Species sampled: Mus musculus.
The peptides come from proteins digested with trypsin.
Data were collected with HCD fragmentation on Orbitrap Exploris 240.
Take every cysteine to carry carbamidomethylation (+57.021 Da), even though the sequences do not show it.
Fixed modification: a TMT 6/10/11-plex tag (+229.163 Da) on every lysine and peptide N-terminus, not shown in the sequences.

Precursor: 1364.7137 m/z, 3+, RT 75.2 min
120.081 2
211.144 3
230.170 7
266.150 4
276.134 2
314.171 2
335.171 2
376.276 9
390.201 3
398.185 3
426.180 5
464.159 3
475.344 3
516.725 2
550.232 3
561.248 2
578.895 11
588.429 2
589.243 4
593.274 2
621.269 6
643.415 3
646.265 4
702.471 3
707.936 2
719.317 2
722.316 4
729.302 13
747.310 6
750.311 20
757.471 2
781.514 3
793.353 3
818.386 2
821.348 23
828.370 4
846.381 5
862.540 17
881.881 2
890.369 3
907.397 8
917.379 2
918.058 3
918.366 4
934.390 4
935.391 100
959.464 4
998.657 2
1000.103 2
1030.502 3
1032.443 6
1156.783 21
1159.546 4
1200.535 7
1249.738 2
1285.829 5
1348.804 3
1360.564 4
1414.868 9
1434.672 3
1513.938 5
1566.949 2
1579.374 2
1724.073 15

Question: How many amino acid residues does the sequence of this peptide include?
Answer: Length: 30 residues.

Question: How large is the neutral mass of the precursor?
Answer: Result 4091.119 Da; calc: (m/z − 1.00728) × 3.

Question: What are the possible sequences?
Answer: CCAEANPPACYGTVLAEFQPLVEEPKNLVK
Confidence in the match: very strong

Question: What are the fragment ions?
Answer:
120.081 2 F immonium
211.144 3 internal PL
230.170 7 cleaved tag
266.150 4 internal PPA
276.134 2 internal FQ
314.171 2 internal LAE
335.171 2 ?
376.276 9 y(1)
390.201 3 b(1)
398.185 3 ?
426.180 5 internal PPAC
464.159 3 ?
475.344 3 y(2)
516.725 2 ?
550.232 3 b(2)
561.248 2 ?
578.895 11 y(6)^2
588.429 2 y(3)
589.243 4 internal PPACY
593.274 2 a(3)
621.269 6 b(3)
643.415 3 y(7)^2
646.265 4 internal PPACYG
702.471 3 y(4)
707.936 2 y(8)^2
719.317 2 ?
722.316 4 a(4)
729.302 13 ?
747.310 6 ?
750.311 20 b(4)
757.471 2 y(9)^2
781.514 3 internal PKNLV
793.353 3 a(5)
818.386 2 ?
821.348 23 b(5)
828.370 4 ?
846.381 5 ?
862.540 17 y(11)^2
881.881 2 ?
890.369 3 ?
907.397 8 a(6)
917.379 2 b(6)-H2O
918.058 3 y(12)-NH3^2
918.366 4 b(6)-NH3
934.390 4 ?
935.391 100 b(6)
959.464 4 ?
998.657 2 ?
1000.103 2 y(13)^2
1030.502 3 ?
1032.443 6 b(7)
1156.783 21 y(6)
1159.546 4 ?
1200.535 7 b(9)
1249.738 2 ?
1285.829 5 y(7)
1348.804 3 ?
1360.564 4 b(10)
1414.868 9 y(8)
1434.672 3 ?
1513.938 5 y(9)
1566.949 2 ?
1579.374 2 y(24)^2
1724.073 15 y(11)

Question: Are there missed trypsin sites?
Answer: Uncut after K26; total 1.

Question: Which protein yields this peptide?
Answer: Albumin (Alb, P07724), residues 384 to 413.

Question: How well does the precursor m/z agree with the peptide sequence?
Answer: We calculate m/z 1364.7119, so the error is +1.3 ppm.